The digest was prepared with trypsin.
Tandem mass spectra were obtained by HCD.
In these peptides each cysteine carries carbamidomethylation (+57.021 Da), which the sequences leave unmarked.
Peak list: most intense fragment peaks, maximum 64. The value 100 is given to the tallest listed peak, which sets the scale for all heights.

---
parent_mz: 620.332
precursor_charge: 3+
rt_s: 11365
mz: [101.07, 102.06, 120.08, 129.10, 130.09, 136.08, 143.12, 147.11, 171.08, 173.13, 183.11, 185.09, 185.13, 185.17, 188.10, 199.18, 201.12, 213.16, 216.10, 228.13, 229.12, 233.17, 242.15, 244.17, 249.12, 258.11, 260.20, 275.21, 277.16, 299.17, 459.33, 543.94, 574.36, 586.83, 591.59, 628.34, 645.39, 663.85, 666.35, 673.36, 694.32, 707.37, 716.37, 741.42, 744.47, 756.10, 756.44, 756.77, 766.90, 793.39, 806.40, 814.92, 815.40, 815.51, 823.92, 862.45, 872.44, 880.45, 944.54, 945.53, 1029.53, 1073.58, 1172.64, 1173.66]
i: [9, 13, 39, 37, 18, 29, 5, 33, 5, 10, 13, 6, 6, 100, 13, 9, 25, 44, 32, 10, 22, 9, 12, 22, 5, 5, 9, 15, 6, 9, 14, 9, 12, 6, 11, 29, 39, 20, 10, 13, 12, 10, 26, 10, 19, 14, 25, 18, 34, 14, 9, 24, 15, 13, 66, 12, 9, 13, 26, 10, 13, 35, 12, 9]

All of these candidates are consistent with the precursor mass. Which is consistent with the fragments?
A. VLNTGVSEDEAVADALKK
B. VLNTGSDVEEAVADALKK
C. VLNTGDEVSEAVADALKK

VLNTGSDVEEAVADALKK, listed as B.

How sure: secure
Interpreted peaks: 102.06: Imm-E, 129.10: y1-H2O, 130.09: y1-NH3, 147.11: y1, 185.13: AL internal, 185.17: a2, 188.10: NT-CO internal, 201.12: VE-CO internal, 213.16: b2, 216.10: NT internal, 228.13: LN internal, 229.12: VE internal, 242.15: AVA internal, 258.11: ADA internal, 275.21: y2, 459.33: y4, 574.36: y5, 586.83: y11 2+, 645.39: y6, 707.37: y14-H2O 2+, 716.37: y14 2+, 744.47: y7, 766.90: y15 2+, 814.92: y16-H2O 2+, 815.40: y16-NH3 2+, 815.51: y8, 823.92: y16 2+, 880.45: y17 2+, 944.54: y9, 1073.58: y10